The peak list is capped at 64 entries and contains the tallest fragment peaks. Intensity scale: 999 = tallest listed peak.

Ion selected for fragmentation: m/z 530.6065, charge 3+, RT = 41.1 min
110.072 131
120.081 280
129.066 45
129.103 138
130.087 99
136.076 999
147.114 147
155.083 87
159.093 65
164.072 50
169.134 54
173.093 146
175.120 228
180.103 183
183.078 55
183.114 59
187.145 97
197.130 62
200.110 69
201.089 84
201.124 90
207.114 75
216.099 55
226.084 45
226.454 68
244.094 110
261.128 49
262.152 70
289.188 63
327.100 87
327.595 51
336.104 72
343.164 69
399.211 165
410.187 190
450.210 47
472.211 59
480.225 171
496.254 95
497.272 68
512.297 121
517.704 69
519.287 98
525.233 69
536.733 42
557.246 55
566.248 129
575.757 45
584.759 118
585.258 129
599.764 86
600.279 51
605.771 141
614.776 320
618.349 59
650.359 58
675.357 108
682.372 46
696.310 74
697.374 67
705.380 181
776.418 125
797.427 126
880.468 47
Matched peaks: y1 +K (147.114), y3 +AA (289.188), y6 +VTE (618.349), y7 +S (705.380), y8 +A (776.418), b2 +NE (244.094), b3 +V (343.164), b4 +E (472.211), y1-H2O (129.103), y1-NH3 (130.087), y2-NH3 (201.124), b2-H2O (226.084), a2 (216.099)
Proposed peptide: NEVETQIASVTEAAK
Confidence: 0.99
Also possible: none
Mods: none
Elemental formula: C66H112N18O27
Monoisotopic mass: 1588.7944 Da
Explained intensity: 17%
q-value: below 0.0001
Observed mass: 1588.798 Da
Residues the ladder does not order: N1-E2, T5-I7, V10-E12

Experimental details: Proteins were cut into peptides with trypsin. Fragmentation technique: HCD.